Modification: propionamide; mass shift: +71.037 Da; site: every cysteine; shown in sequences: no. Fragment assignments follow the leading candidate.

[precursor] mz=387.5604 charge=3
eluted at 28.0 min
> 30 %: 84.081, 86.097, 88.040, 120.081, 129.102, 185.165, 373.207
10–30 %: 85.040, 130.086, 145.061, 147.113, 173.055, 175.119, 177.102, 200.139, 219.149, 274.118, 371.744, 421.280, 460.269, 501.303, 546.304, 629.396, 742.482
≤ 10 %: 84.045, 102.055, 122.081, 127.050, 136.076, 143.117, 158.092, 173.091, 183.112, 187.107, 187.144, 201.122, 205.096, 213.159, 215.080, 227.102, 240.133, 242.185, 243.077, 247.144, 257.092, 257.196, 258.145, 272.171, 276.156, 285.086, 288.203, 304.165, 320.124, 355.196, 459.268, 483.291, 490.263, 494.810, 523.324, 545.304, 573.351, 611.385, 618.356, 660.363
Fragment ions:
84.045  immonium E-H2O
84.081  immonium K-NH3
86.097  immonium L/I
88.040  a1
102.055  immonium E
120.081  immonium F
129.102  y1-H2O
130.086  y1-NH3
145.061  a2
147.113  y1
173.055  b2
177.102  GF-CO internal
185.165  VI-CO internal
187.107  y3^2
205.096  GF internal
213.159  VI internal
219.149  FV-CO internal
227.102  PE internal
242.185  IK internal
247.144  FV internal
257.196  KK internal
258.145  y2-H2O
276.156  y2
304.165  GFV internal
320.124  b3
355.196  y3-H2O
371.744  y6^2
373.207  y3
421.280  y7^2
483.291  y4-H2O
494.810  y8^2
501.303  y4
523.324  y9^2
611.385  y5-H2O
629.396  y5
742.482  y6
Rank 1: DGFVIKKPEK [confident]
Modifications: none; Chemical formula: C54H89N13O15; Mass error: -0.6 ppm; Matched intensity: 78%; Bond coverage: 9 of 9; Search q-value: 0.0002; Protein match: Ribosomal protein L19 (PANT1444_LOCUS13713, A0A7S0HT99); Position in protein: 48-57

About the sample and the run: Proteolytic enzyme: trypsin. How were the ions fragmented? By HCD.